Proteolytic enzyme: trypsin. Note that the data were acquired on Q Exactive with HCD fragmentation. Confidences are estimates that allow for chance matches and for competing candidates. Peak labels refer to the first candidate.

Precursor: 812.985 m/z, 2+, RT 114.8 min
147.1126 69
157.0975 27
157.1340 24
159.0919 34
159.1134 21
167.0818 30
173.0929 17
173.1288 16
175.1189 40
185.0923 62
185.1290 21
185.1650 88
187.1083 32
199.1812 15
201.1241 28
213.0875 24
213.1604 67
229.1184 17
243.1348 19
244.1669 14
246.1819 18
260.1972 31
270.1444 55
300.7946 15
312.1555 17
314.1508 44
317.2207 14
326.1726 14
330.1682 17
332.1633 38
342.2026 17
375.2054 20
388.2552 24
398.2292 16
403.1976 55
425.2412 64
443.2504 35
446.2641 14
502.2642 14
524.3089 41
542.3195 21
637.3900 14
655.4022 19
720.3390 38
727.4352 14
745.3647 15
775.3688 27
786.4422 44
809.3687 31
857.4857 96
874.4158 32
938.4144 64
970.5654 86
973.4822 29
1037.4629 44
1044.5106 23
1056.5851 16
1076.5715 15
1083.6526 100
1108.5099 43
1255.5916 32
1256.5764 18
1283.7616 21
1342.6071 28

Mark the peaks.
147.1126 -> y(1) | 185.1650 -> a(2) | 213.1604 -> b(2) | 246.1819 -> y(2) | 312.1555 -> int ETV-H2O | 317.2207 -> y(3) | 330.1682 -> int ETV | 342.2026 -> b(3) | 388.2552 -> y(4) | 425.2412 -> b(4)-H2O | 443.2504 -> b(4) | 524.3089 -> b(5)-H2O | 542.3195 -> b(5) | 637.3900 -> b(6)-H2O | 655.4022 -> b(6) | 786.4422 -> y(8) | 857.4857 -> y(9) | 970.5654 -> y(10) | 1083.6526 -> y(11) | 1283.7616 -> y(13)

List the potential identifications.
  VIETVLIANNGIAAVK, confident
Likely also present: IAPSFAVESM(ox)EDALK, 2+, precursor 812.40. Ions: 185.1290 -> b(2) | 260.1972 -> y(2) | 446.2641 -> y(4) | 809.3687 -> y(7) | 938.4144 -> y(8) | 1255.5916 -> y(11)